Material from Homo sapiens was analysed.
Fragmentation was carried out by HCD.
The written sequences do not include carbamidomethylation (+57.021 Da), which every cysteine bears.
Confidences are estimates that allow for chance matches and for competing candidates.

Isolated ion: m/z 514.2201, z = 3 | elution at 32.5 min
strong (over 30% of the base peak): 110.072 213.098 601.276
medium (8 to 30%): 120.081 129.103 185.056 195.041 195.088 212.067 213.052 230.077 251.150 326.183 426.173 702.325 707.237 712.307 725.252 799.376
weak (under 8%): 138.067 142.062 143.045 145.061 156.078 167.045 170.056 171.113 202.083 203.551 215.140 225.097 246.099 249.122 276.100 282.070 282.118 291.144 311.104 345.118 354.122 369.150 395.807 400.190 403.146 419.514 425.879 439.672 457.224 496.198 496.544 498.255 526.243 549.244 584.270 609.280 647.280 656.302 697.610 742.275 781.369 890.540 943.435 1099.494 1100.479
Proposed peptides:
1. DNSGSHGSPTSGMLHG [99%]
Explained intensity: 65%
Order not shown by the fragments: D1-N2, S3-G4, S5-H6, G7-S8, S11-G12, H15-G16
Interpreted peaks: imm(H) at 110.072, int(SG) at 145.061, y2-H2O at 195.088, a2 at 202.083, b2-H2O at 212.067, b2-NH3 at 213.052, y2 at 213.098, int(SH) at 225.097, b2 at 230.077, int(LH) at 251.150, int(SGM) at 276.100, int(GSH) at 282.118, y3 at 326.183, int(SGSH) at 369.150, y8 2+ at 400.190, y4 at 457.224, y12 2+ at 584.270, y6 at 601.276, y14-H2O 2+ at 647.280, y7 at 702.325, b8-NH3 at 725.252, b8 at 742.275, y8-H2O at 781.369, y8 at 799.376, y10 at 943.435